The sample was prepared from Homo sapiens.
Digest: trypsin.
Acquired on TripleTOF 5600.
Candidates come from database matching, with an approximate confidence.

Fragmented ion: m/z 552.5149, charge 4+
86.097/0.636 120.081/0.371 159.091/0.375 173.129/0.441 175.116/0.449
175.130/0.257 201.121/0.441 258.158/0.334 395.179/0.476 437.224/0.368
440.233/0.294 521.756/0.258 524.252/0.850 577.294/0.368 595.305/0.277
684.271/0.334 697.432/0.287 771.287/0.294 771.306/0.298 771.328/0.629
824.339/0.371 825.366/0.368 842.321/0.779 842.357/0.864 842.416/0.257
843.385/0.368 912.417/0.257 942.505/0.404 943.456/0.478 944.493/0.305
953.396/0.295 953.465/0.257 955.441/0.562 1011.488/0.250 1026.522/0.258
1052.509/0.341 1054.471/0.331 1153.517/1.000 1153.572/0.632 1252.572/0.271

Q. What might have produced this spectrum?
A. VTWAHPEFGQVLASC[+57.0215]SFDR (secure)

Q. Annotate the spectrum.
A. {"842.357": "y7", "524.252": "y4", "86.097": "immonium L/I", "955.441": "y8", "175.116": "y1", "173.129": "a2", "201.121": "b2", "159.091": "immonium W", "120.081": "immonium F", "824.339": "y7-H2O", "577.294": "b5-H2O", "684.271": "y5", "1054.471": "y18++", "771.306": "y6", "440.233": "b4-H2O", "595.305": "b5", "842.416": "b15++"}

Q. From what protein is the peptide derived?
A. Nucleoporin SEH1 (SEH1L, Q96EE3), residues 63 to 81.

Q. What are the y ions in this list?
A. y1, y4, y5, y6, y7, y8 and y18.

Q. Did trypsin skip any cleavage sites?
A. None.

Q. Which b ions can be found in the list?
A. b2, b5 and b15.